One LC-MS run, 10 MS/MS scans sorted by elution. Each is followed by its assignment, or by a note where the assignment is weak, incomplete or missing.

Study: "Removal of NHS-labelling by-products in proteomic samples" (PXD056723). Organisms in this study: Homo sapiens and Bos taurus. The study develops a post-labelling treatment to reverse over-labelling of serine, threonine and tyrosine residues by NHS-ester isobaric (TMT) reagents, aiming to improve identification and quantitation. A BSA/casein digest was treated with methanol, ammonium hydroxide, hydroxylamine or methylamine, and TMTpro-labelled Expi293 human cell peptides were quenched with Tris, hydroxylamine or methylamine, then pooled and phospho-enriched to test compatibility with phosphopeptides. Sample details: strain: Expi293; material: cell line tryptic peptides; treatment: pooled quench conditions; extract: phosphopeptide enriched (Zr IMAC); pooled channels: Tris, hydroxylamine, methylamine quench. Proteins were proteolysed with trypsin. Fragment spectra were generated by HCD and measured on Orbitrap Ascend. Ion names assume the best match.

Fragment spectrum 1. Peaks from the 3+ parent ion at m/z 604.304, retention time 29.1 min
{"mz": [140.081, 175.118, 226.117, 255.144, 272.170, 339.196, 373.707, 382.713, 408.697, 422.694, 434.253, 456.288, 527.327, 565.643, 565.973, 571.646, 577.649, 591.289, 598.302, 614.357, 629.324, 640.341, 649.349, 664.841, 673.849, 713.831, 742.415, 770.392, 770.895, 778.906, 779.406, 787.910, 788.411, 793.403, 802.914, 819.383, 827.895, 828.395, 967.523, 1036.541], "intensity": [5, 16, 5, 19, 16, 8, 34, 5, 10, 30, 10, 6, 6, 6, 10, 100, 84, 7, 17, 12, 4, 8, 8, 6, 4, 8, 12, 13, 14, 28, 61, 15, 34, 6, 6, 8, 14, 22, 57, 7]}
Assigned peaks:
| m/z | ion |
|---|---|
| 175.118 | y1 +R |
| 272.170 | y2 +P |
| 456.288 | y4 +AL |
| 527.327 | y5 +A |
| 614.357 | y6 +S |
| 742.415 | y7 +Q |
| 967.523 | y9 +PQ |
| 434.253 | b1 +[+304.2071]-E |
| 339.196 | b3^2 +SR |
| 422.694 | b4^2 +S[+79.9663] |
| 713.831 | b10^2 |
| 255.144 | y2-17 |
| 1036.541 | y10-98 |
| 640.341 | y12-98^2 |
| 373.707 | b4-98^2 |
| 629.324 | b9-98^2 |
| 664.841 | b10-98^2 |
| 571.646 | precursor-98^3 |
| 598.302 | precursor-18^3 |
| 226.117 | int(PQ) |
Shortlist:
1. [+304.2071]-ESRS[+79.9663]PQQSAALPR: 98%
Molecular formula: C66[13C]7H125N22[15N]2O27P; Share of listed intensity explained: 51%; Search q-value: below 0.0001; From protein: Condensin-2 complex subunit H2 (NCAPH2, Q6IBW4); Residues whose order the peaks leave open: S2-R3, P5-Q6

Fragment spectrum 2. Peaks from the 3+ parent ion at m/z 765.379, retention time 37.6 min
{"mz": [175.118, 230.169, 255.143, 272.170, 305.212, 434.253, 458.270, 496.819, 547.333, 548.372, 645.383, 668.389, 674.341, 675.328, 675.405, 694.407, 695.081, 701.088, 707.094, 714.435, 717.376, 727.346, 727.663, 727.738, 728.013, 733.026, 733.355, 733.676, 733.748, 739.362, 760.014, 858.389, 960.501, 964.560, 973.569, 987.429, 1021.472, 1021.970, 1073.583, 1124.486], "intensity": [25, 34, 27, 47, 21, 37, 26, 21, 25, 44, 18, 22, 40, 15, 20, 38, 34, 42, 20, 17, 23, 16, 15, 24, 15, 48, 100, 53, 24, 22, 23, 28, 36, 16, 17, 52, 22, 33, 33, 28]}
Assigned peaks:
| m/z | ion |
|---|---|
| 175.118 | y1 +R |
| 717.376 | y6 |
| 1124.486 | y9 +T[+79.9663]PE |
| 434.253 | b1 +[+304.2071]-E |
| 547.333 | b2 +L |
| 675.405 | b3 +Q |
| 305.212 | tag ion |
Shortlist:
1. [+304.2071]-ELQREPLT[+79.9663]PEEVQSVR: 70%
2. [+304.2071]-ELQREPLTPEEVQS[+79.9663]VR: 20%
From protein: Anamorsin (CIAPIN1, Q6FI81)

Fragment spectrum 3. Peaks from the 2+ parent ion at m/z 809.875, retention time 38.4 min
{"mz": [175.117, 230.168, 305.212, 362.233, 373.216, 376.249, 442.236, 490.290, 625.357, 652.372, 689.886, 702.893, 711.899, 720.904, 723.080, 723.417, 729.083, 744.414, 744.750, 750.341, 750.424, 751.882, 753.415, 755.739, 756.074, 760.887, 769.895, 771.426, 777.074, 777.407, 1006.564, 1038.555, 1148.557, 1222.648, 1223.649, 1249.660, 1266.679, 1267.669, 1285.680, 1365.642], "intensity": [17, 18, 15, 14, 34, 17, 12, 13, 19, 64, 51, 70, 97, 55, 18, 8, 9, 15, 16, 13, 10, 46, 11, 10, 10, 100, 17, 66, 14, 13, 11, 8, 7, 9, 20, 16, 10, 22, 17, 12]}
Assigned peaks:
| m/z | ion |
|---|---|
| 175.117 | y1 +R |
| 373.216 | y3 +PT |
| 750.341 | y6 +PLS[+79.9663] |
| 376.249 | b1 +[+304.2071]-A |
| 490.290 | b3 +GG |
| 442.236 | y4-98 |
| 652.372 | y6-98 |
| 753.415 | y7-98 |
| 771.426 | b6-98 |
| 1148.557 | b9-98 |
| 760.887 | precursor-98^2 |
| 305.212 | tag ion |
Shortlist:
1. [+304.2071]-AGGPT[+79.9663]TPLS[+79.9663]PTR: 60%
2. [+304.2071]-AGGPTT[+79.9663]PLS[+79.9663]PTR: 40%
From protein: Lamin-B1 (LMNB1, P20700)

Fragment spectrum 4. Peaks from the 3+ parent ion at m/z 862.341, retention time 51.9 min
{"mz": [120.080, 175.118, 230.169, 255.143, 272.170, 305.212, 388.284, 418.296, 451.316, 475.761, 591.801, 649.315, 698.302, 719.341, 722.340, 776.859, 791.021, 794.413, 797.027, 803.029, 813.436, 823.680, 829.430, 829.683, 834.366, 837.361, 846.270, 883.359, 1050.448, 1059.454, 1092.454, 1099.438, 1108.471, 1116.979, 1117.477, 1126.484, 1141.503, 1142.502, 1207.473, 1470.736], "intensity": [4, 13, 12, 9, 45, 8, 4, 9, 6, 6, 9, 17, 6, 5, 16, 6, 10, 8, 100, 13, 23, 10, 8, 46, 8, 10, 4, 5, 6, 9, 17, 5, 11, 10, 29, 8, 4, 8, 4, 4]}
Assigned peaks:
| m/z | ion |
|---|---|
| 175.118 | y1 +R |
| 272.170 | y2 +P |
| 722.340 | y6 |
| 837.361 | y7 +D |
| 418.296 | b1 +[+304.2071]-L |
| 794.413 | b5 |
| 475.761 | b6^2 +R |
| 698.302 | b9^2 +YS[+79.9663]D |
| 255.143 | y2-17 |
| 1092.454 | y10-98 |
| 1207.473 | y11-98 |
| 591.801 | b8-98^2 |
| 649.315 | b9-98^2 |
| 883.359 | b13-98^2 |
| 829.683 | precursor-98^3 |
| 120.080 | F immonium |
| 305.212 | tag ion |
Shortlist:
1. [+304.2071]-LSSSDRYS[+79.9663]DAS[+79.9663]DDSFSEPR: 95%
Molecular formula: C94[13C]7H156N26[15N]2O47P2; Share of listed intensity explained: 44%; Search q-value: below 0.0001; Residues whose order the peaks leave open: S2-D5, Y7-D9, A10-D12, S14-E17

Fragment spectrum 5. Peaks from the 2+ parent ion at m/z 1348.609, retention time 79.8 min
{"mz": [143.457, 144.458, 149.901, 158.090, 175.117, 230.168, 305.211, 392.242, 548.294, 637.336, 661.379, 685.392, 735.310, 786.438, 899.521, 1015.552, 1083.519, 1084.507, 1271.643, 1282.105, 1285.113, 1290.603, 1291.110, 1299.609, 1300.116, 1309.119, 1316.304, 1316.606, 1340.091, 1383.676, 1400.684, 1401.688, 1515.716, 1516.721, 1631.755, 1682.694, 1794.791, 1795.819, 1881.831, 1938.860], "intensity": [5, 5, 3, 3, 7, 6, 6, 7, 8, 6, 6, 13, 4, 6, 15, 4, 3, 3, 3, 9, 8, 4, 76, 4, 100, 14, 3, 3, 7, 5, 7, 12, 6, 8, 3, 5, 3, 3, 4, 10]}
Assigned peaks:
| m/z | ion |
|---|---|
| 175.117 | y1 +R |
| 685.392 | y6 |
| 786.438 | y7 +T |
| 899.521 | y8 +L |
| 1271.643 | y11 +QED |
| 1400.684 | y12 +E |
| 1515.716 | y13 +D |
| 392.242 | b1 +[+304.2071]-S |
| 158.090 | y1-17 |
| 548.294 | b3-98 |
| 661.379 | b4-98 |
| 1083.519 | b8-98 |
| 1299.609 | precursor-98^2 |
| 1340.091 | precursor-17^2 |
| 305.211 | tag ion |
| 1401.688 | y12 M+1 |
| 1516.721 | y13 M+1 |
Shortlist:
1. [+304.2071]-SSS[+79.9663]LGSYDDEQEDLTPAQLTR: 55%
2. [+304.2071]-SS[+79.9663]SLGSYDDEQEDLTPAQLTR: 30%
3. [+304.2071]-SSSLGS[+79.9663]YDDEQEDLTPAQLTR: 10%
From protein: Protein FAM13A (FAM13A, O94988)

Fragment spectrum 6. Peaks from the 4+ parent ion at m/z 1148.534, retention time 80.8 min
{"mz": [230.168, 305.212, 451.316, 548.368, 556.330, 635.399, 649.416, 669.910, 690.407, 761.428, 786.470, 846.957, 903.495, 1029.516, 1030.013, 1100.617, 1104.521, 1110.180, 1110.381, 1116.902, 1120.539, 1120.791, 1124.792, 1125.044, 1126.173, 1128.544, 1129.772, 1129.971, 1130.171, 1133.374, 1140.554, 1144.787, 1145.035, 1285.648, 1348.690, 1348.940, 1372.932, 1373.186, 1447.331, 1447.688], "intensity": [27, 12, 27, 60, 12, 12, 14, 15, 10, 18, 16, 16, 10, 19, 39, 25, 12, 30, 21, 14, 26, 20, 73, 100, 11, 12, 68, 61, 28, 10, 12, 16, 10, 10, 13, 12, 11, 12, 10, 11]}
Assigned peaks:
| m/z | ion |
|---|---|
| 451.316 | y1 +K[+304.2071] |
| 548.368 | y2 +P |
| 649.416 | y3 +T |
| 786.470 | y4 +H |
| 846.957 | b10^2 |
| 1029.516 | b13^2 +SYD |
| 305.212 | tag ion |
| 1030.013 | b13^2 M+1 |
Shortlist:
1. [+304.2071]-TRQPDAK[+304.2071]DGDSYDPYDFS[+79.9663]DTEEEMPQVHTPK[+304.2071]: 35%
2. [+304.2071]-TRQPDAK[+304.2071]DGDSYDPYDFSDT[+79.9663]EEEMPQVHTPK[+304.2071]: 10%
3. [+304.2071]-TRQPDAK[+304.2071]DGDSYDPY[+79.9663]DFSDTEEEMPQVHTPK[+304.2071]: 10%

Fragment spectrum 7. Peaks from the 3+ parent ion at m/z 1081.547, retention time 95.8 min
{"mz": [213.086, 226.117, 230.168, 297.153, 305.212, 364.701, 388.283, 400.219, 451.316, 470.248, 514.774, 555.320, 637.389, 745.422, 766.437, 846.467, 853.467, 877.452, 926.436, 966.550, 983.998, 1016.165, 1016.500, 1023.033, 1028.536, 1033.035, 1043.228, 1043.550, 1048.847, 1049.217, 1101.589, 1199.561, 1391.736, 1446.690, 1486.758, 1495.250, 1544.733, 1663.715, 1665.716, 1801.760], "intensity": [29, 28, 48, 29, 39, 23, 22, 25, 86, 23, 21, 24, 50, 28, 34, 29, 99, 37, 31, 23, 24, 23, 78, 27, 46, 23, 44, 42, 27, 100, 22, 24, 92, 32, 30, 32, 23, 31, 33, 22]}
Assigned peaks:
| m/z | ion |
|---|---|
| 451.316 | y1 +K[+304.2071] |
| 637.389 | y2 +W |
| 766.437 | y3 +E |
| 853.467 | y4 +S |
| 966.550 | y5 +I |
| 1391.736 | y9 |
| 1199.561 | b8 |
| 926.436 | b14^2 |
| 745.422 | b4-18 |
| 846.467 | b5-98 |
| 1101.589 | b8-98 |
| 877.452 | b14-98^2 |
| 1033.035 | b17-98^2 |
| 305.212 | tag ion |
Shortlist:
1. [+304.2071]-RQSST[+79.9663]PSAPELGQQPDVNISEWK[+304.2071]: 40%
2. [+304.2071]-RQSS[+79.9663]TPSAPELGQQPDVNISEWK[+304.2071]: 25%
3. [+304.2071]-RQSSTPS[+79.9663]APELGQQPDVNISEWK[+304.2071]: 15%
4. [+304.2071]-RQS[+79.9663]STPSAPELGQQPDVNISEWK[+304.2071]: 15%
From protein: Phosphorylase b kinase regulatory subunit beta (PHKB, Q93100)

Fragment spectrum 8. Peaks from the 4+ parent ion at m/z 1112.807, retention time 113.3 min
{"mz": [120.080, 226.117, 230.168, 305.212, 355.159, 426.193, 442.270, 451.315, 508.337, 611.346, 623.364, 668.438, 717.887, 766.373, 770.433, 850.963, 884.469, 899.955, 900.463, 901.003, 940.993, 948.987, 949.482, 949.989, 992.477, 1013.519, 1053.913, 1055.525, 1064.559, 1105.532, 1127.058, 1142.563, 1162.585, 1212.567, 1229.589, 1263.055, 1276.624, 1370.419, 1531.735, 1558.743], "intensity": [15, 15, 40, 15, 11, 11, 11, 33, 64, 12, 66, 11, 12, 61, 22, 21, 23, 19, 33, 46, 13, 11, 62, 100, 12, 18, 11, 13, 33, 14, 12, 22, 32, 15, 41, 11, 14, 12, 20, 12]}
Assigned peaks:
| m/z | ion |
|---|---|
| 451.315 | y1 +K[+304.2071] |
| 508.337 | y2 +G |
| 623.364 | y3 +D |
| 770.433 | y4 +F |
| 884.469 | y5 +N |
| 1013.519 | y6 +E |
| 1142.563 | y7 +E |
| 1229.589 | y8 +S |
| 1558.743 | y11 +SEL |
| 442.270 | b1 +[+304.2071]-H |
| 668.438 | b3 +LL |
| 1531.735 | b10 |
| 766.373 | b10^2 |
| 899.955 | b13^2 +PGI |
| 949.482 | b14^2 +V |
| 1212.567 | y8-17 |
| 611.346 | b8-98^2 |
| 850.963 | b13-98^2 |
| 226.117 | int(PQ) |
| 355.159 | int(PQE) |
| 426.193 | int(PQEA) |
| 120.080 | F immonium |
| 305.212 | tag ion |
| 900.463 | b13^2 M+1 |
| 949.989 | b14^2 M+1 |
Shortlist:
1. [+304.2071]-HLLQEARS[+79.9663]PDPGIVPQEAPVGNSLSELSEENFDGK[+304.2071]: 90%
Molecular formula: C178[13C]14H306N47[15N]4O67P; Share of listed intensity explained: 72%; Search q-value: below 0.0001; From protein: Protein transport protein Sec16A (SEC16A, O15027); Residues whose order the peaks leave open: Q4-D10, P11-I13, P15-L24, S25-L27

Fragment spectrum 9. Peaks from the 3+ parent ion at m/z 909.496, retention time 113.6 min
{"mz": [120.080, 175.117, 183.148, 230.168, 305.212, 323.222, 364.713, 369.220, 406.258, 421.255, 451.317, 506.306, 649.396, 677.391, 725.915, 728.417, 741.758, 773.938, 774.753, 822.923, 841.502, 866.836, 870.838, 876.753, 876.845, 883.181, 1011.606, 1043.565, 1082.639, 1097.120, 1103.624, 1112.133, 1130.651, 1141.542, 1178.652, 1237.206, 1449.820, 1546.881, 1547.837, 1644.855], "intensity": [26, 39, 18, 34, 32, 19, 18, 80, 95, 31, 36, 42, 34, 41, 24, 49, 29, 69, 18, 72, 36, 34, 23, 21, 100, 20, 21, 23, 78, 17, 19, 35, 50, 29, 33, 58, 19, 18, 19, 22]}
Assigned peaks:
| m/z | ion |
|---|---|
| 175.117 | y1 +R |
| 369.220 | y3 +PP |
| 1141.542 | y10 |
| 1644.855 | y15 |
| 822.923 | y15^2 |
| 406.258 | b1 +[+304.2071]-T |
| 728.417 | b5 |
| 841.502 | b6 +L |
| 1011.606 | b8 +LG |
| 1082.639 | b9 +A |
| 1043.565 | y10-98 |
| 1449.820 | y14-98 |
| 1546.881 | y15-98 |
| 773.938 | y15-98^2 |
| 1112.133 | y23-98^2 |
| 1130.651 | b21-98^2 |
| 876.845 | precursor-98^3 |
| 305.212 | tag ion |
Shortlist:
1. [+304.2071]-TPPGALLGAPPPLVPAPRPSS[+79.9663]PPR: 85%
2. [+304.2071]-TPPGALLGAPPPLVPAPRPS[+79.9663]SPPR: 5%
Molecular formula: C116[13C]7H202N31[15N]2O34P; Share of listed intensity explained: 58%; Residues whose order the peaks leave open: P2-A5, L7-G8, P10-V14, P15-S21

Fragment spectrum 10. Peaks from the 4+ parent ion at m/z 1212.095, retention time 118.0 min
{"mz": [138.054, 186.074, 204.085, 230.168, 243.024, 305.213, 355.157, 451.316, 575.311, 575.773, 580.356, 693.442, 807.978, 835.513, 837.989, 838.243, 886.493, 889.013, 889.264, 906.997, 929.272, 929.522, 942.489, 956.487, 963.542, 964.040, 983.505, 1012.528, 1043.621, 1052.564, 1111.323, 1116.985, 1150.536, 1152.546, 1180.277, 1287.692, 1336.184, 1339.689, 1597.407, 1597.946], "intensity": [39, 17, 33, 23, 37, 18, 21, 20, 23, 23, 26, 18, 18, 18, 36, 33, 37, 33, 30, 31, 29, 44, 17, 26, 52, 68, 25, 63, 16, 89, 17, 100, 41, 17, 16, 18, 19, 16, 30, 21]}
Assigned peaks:
| m/z | ion |
|---|---|
| 575.311 | y5 |
| 886.493 | y8 +PTL |
| 1150.536 | y10 +PS[+79.9663] |
| 575.773 | y10^2 |
| 580.356 | b5^2 |
| 1012.528 | b13^2 |
| 1052.564 | y10-98 |
| 906.997 | b12-98^2 |
| 963.542 | b13-98^2 |
| 355.157 | int(PEQ) |
| 305.213 | tag ion |
| 964.040 | b13-98^2 M+1 |
Shortlist:
1. [+304.2071]-GVHK[+304.2071]EGS[+79.9663]LGDELLPLGYSEPEQQEGASAGAPS[+79.9663]PTLELASR: 60%